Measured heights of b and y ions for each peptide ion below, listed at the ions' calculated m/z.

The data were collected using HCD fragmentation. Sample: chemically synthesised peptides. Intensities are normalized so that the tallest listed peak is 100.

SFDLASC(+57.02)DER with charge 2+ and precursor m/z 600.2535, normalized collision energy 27
175.119 <5> [y1],
235.108 <36> [b2],
304.162 <18> [y2],
333.629 <1> [y5 2+],
350.135 <92> [b3],
419.188 <4> [y3],
425.690 <1> [y7 2+],
463.219 <9> [b4],
483.203 <2> [y8 2+],
534.256 <8> [b5],
556.737 <2> [y9 2+],
579.219 <14> [y4],
621.288 <1> [b6],
666.251 <84> [y5],
737.288 <100> [y6],
850.372 <35> [y7],
965.399 <82> [y8]

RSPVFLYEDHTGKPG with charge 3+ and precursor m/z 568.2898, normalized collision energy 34
171.100 <1> [b3 2+],
173.092 <100> [y2],
220.634 <1> [b4 2+],
244.140 <6> [b2],
294.169 <1> [b5 2+],
298.661 <8> [y6 2+],
301.187 <3> [y3],
341.193 <1> [b3],
350.711 <4> [b6 2+],
356.175 <7> [y7 2+],
358.208 <5> [y4],
420.696 <3> [y8 2+],
432.242 <1> [b7 2+],
440.262 <48> [b4],
459.256 <10> [y5],
502.228 <7> [y9 2+],
558.770 <2> [y10 2+],
587.330 <73> [b5],
596.315 <8> [y6],
622.807 <11> [b10 2+],
700.414 <48> [b6],
701.841 <6> [b12 2+],
711.342 <7> [y7],
765.889 <17> [b13 2+],
840.385 <8> [y8],
863.477 <11> [b7],
992.520 <9> [b8],
1003.448 <10> [y9],
1107.547 <27> [b9],
1116.532 <3> [y10],
1244.606 <2> [b10]

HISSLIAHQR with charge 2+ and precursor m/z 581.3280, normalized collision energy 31
175.119 <14> [y1],
251.150 <39> [b2],
303.178 <3> [y2],
440.236 <4> [y3],
511.274 <4> [y4],
624.358 <8> [y5],
824.474 <11> [y7],
911.506 <100> [y8],
1024.590 <16> [y9]

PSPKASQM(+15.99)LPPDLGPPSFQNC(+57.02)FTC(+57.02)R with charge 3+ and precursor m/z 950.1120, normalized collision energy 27
175.119 <6> [y1],
185.092 <7> [b2],
410.240 <3> [b4],
422.205 <4> [b8 2+],
436.197 <6> [y3],
478.747 <6> [b9 2+],
527.273 <3> [b10 2+],
633.313 <8> [b12 2+],
658.779 <8> [y10 2+],
689.855 <11> [b13 2+],
696.367 <5> [b7],
707.306 <100> [y11 2+],
718.366 <9> [b14 2+],
735.816 <20> [y12 2+],
743.296 <9> [y5],
766.893 <10> [b15 2+],
843.403 <8> [b8],
857.339 <13> [y6],
858.935 <6> [b17 2+],
898.398 <5> [y15 2+],
932.469 <5> [b18 2+],
946.925 <98> [y16 2+],
956.487 <45> [b9],
985.398 <11> [y7],
1132.466 <5> [y8],
1219.498 <7> [y9],
1220.048 <4> [y21 2+],
1316.551 <31> [y10],
1378.703 <7> [b13],
1413.604 <24> [y11],
1435.725 <22> [b14],
1470.625 <20> [y12],
1583.709 <5> [y13],
1795.789 <4> [y15]

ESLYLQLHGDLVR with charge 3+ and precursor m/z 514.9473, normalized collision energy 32
175.119 <14> [y1],
217.082 <7> [b2],
274.187 <4> [y2],
280.164 <1> [y5 2+],
330.166 <1> [b3],
348.693 <34> [y6 2+],
387.271 <14> [y3],
405.235 <27> [y7 2+],
469.264 <23> [y8 2+],
502.298 <5> [y4],
525.806 <100> [y9 2+],
559.320 <54> [y5],
607.338 <68> [y10 2+],
663.880 <11> [y11 2+],
696.379 <63> [y6],
707.396 <6> [y12 2+],
809.463 <42> [y7],
937.521 <17> [y8],
1050.605 <5> [y9],
1213.669 <1> [y10]